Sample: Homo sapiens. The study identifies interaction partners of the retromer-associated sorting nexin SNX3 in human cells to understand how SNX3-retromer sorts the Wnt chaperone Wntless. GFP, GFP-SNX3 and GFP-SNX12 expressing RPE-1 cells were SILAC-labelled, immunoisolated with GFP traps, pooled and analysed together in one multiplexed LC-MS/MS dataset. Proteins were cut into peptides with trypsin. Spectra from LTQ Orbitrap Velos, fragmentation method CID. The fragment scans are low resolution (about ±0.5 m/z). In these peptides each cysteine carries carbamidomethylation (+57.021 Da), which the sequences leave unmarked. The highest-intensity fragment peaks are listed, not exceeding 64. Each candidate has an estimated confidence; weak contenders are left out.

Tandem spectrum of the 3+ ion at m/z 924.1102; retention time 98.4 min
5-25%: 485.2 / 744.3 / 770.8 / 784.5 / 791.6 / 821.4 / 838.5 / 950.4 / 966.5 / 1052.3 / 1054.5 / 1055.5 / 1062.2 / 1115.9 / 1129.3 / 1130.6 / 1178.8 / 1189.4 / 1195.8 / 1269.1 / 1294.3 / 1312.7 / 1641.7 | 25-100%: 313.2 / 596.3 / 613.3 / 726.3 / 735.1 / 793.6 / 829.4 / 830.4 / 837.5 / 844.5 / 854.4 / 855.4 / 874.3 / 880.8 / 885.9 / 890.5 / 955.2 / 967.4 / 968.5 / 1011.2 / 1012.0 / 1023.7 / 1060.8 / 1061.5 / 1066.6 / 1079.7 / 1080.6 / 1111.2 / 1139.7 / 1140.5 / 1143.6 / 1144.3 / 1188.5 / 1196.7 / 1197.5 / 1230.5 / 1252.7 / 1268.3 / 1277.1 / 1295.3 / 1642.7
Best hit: FACNGTVIEHPEYGEVIQLQGDQR[Label:13C(6)15N(4)]
Confidence in the match: confident, 99%
Formula: C113[13C]6H182N30[15N]4O40S
Error: +1.1 ppm
Bonds covered: 14 of 23
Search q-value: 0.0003
Neutral mass: 2769.309 Da
Ion assignments: {"854.4": "y7+", "967.4": "y8+", "726.3": "y6+", "1196.7": "y21++", "1139.7": "y20++", "1111.2": "y19++", "968.5": "y8+ M+1", "855.4": "y7+ M+1", "613.3": "y5+", "1011.2": "y17++", "313.2": "y2+", "1060.8": "y18++", "1079.7": "b19++", "1066.6": "y9+", "1252.7": "y11+", "1642.7": "y14+ M+1", "1143.6": "b20++", "596.3": "y5-NH3+", "1641.7": "y14+", "1130.6": "y20-H2O++", "485.2": "y4+", "821.4": "y14++"}